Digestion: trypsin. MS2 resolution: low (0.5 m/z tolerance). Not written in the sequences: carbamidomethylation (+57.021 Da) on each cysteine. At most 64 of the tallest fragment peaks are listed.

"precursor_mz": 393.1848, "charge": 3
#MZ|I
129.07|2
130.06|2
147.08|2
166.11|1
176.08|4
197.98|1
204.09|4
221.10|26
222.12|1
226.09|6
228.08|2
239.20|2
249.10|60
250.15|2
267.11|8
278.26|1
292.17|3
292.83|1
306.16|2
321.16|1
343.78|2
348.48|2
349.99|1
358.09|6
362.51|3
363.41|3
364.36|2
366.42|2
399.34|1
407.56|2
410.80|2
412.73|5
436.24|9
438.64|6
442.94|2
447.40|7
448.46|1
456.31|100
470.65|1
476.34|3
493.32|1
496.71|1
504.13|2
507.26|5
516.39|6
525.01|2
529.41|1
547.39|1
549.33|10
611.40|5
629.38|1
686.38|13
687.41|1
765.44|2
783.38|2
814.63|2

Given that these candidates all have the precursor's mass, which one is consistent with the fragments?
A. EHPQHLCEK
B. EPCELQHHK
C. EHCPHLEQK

Answer: A, EHPQHLCEK. The b and y ions that match come to 13 for A, 7 for B and 5 for C.

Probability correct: 0.99
Peaks accounted for:
129.07	y1-H2O
249.10	b2-H2O
267.11	b2
343.78	y5++
436.24	y3
456.31	y7++
525.01	y8++
549.33	y4
611.40	b5-H2O
686.38	y5
687.41	y5 iso1